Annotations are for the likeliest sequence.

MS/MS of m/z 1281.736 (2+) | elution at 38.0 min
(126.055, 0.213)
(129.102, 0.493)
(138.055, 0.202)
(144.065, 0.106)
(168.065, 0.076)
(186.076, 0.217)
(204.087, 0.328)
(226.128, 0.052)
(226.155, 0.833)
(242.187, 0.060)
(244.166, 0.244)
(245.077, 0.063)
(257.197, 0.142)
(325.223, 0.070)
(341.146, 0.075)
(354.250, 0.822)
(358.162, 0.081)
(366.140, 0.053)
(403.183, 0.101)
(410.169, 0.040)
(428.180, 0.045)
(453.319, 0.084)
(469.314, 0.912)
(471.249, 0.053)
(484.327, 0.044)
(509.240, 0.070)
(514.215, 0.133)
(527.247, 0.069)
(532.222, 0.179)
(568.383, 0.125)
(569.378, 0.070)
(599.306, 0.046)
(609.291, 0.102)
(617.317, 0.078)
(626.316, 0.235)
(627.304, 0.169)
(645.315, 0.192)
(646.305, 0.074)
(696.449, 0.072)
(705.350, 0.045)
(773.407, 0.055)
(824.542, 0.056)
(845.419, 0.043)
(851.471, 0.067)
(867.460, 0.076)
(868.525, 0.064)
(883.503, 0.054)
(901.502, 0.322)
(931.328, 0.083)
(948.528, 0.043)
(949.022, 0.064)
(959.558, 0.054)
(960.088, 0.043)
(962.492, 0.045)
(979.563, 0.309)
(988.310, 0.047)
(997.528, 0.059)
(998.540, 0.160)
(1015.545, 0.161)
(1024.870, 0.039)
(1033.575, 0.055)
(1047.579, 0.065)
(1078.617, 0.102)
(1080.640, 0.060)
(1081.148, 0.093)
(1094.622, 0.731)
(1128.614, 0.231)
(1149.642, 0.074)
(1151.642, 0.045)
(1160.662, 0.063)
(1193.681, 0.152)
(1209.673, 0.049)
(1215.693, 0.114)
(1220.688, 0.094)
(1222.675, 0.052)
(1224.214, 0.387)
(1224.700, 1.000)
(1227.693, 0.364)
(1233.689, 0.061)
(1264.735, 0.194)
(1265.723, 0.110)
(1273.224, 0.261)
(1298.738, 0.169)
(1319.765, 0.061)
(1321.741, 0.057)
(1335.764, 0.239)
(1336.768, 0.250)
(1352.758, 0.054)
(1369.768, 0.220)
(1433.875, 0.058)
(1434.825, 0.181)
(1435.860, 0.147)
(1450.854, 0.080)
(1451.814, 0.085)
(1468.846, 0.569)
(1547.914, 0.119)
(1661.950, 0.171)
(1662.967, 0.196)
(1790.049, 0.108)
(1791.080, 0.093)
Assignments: 226.155 y2-H2O; 242.187 int. LK; 244.166 y2; 245.077 int. DE; 257.197 int. KK; 325.223 int. VPK; 341.146 int. PEN; 354.250 y3-H2O; 358.162 int. LDE; 403.183 b4; 428.180 int. PENS; 453.319 int. VPKK; 469.314 y4; 471.249 int. LDEL; 484.327 int. LKKN; 514.215 b5-H2O; 527.247 int. PENSV; 532.222 b5; 568.383 y5; 617.317 a6; 626.316 int. PENSVV; 627.304 b6-H2O; 645.315 b6; 773.407 b7; 868.525 y8; 883.503 b8-H2O; 901.502 b8; 979.563 y9-H2O; 997.528 b9-H2O; 1015.545 b9; 1047.579 b20(2+); 1080.640 y20(2+); 1081.148 y20(2+) iso1; 1094.622 y10; 1128.614 b10; 1151.642 b22-NH3(2+); 1193.681 y11; 1209.673 b11-H2O; 1215.693 b23-NH3(2+); 1224.214 b23(2+); 1227.693 b11; 1264.735 y12; 1273.224 prec-NH3(2+); 1298.738 b12; 1335.764 y13; 1336.768 y13 iso1; 1352.758 b13-NH3; 1369.768 b13; 1434.825 y14; 1451.814 b14-NH3; 1468.846 b14; 1547.914 y15; 1661.950 y16; 1662.967 y16 iso1; 1790.049 y17
Likeliest peptide: SSLDELKKNLVAAVPENSVVPKKP
Confidence in the match: 0.99
Formula: C114H196N30O36 | Calculated mass: 2561.4429 Da | Share of listed intensity explained: 68% | Cleavages seen: 16 of 23 | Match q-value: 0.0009 | Protein's organism: Diaphorina citri | Measured neutral mass: 2561.457 Da | Order not shown by the fragments: S1-D4, P15-E16, N17-V19, P21-K22

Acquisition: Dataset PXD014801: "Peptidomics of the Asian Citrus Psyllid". Taxon: Diaphorina citri. The spectra come from peptides that were not subjected to protease digestion. Data acquired on Orbitrap Fusion Lumos.